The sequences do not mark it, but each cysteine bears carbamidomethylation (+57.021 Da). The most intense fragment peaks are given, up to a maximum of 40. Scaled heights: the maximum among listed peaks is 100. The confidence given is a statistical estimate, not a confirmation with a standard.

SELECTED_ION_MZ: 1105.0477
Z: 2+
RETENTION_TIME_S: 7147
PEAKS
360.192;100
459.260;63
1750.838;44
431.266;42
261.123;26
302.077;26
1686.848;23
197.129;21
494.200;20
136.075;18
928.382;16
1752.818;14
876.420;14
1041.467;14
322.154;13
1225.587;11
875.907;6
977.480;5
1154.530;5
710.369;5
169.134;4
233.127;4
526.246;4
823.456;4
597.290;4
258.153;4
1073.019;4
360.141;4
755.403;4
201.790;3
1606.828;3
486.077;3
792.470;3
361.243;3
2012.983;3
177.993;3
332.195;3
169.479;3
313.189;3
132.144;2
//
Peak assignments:
322.154,y2 +M[Oxidation]R
494.200,y4 +GD
928.382,y8
1041.467,y9 +I
1225.587,y11 +AI
1750.838,y16
197.129,b2 +VP
360.192,b3 +Y
459.260,b4 +V
169.134,a2
332.195,a3
431.266,a4
233.127,PY-CO internal
261.123,PY internal
597.290,PEGLEA internal
136.075,imm(Y)
Peptide call: VPYVPEGLEAIIFTADGDM[Oxidation]R [90%]
Theoretical neutral mass: 2208.0773 Da | Precursor error: +1.6 ppm | Backbone bonds with an ion: 8 of 19 | Protein match: Replication factor C subunit 2 (RFC2, Q9CAM7) | Location: 190-209 | Precursor neutral mass: 2208.081 Da | Order not shown by the fragments: V1-P2, P5-E9, A10-I11, F13-D16, G17-D18, M19-R20

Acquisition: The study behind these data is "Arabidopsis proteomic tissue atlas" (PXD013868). Species: Arabidopsis thaliana. Sample conditions: strain: Columbia-0; genotype: wild type. The sample was digested using trypsin. Spectra were acquired by HCD fragmentation; the instrument was Q Exactive HF.